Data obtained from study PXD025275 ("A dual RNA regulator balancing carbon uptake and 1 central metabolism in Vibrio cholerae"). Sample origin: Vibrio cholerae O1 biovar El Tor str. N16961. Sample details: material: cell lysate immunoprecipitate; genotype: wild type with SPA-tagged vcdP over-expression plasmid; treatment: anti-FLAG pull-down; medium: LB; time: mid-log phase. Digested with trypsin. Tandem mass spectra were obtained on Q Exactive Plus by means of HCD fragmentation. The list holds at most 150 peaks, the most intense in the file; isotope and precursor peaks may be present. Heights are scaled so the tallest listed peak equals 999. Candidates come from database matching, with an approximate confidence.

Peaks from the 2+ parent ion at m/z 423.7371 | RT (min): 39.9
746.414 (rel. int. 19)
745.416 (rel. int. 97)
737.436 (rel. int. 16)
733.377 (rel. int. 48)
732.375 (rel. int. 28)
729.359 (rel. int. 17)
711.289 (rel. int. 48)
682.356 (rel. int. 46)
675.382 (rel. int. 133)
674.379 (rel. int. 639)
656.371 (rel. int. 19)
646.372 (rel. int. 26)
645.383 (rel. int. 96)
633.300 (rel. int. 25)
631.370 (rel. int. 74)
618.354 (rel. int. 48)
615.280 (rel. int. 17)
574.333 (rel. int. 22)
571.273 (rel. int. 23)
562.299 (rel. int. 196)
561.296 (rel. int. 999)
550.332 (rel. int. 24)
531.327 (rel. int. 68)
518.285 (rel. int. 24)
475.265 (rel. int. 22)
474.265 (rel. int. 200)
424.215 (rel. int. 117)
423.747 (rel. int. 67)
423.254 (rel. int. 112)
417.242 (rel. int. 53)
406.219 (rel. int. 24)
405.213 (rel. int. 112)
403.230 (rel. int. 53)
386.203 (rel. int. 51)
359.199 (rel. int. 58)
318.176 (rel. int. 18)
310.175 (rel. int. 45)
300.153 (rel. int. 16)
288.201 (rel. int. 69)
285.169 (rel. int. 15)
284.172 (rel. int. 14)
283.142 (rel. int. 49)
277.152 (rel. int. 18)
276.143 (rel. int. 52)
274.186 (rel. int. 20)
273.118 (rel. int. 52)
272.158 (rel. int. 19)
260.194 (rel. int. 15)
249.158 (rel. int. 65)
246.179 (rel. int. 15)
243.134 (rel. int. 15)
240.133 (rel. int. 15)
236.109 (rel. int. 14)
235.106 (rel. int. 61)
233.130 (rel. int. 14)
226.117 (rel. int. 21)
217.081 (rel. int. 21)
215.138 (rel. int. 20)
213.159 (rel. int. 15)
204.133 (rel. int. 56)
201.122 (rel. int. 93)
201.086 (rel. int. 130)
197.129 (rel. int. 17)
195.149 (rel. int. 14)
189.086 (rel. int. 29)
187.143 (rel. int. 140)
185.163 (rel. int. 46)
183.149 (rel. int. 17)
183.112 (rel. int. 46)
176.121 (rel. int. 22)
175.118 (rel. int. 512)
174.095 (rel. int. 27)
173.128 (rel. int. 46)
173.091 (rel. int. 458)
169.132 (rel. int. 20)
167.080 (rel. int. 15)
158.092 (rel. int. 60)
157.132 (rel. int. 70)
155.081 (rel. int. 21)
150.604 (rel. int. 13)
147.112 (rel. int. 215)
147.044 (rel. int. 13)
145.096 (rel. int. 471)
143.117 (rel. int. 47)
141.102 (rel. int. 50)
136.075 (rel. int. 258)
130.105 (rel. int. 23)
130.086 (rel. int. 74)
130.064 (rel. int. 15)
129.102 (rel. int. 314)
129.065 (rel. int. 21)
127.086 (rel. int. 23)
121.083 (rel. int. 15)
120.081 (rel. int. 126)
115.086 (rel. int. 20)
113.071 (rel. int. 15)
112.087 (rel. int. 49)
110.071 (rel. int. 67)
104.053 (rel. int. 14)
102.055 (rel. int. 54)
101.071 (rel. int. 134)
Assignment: TAISALDR
Probability correct: 99%
PTMs: none; Chemical formula: C35H63N11O13; Intensity explained: 53%; Backbone bonds with an ion: 6 of 7; Species: Vibrio cholerae; Precursor neutral mass: 845.460 Da; Order not fixed by the main ion series: L6-D7
Fragment assignments:
mz,ion
561.30,y5+
674.38,y6+
175.12,y1+
145.10,a2+
173.09,b2+
474.27,y4+
562.30,y5+ isotope
675.38,y6+ isotope
745.42,y7+
201.12,int IS
158.09,y1-NH3+
403.23,y3+
273.12,y2-NH3+
386.20,y3-NH3+
112.09,imm R-NH3
173.13,int IS-CO
183.11,int IS-H2O
174.10,b2+ isotope
176.12,y1+ isotope
475.27,y4+ isotope
155.08,b2-H2O+
746.41,y7+ isotope
656.37,y6-H2O+
272.16,int AIS
300.15,int ALD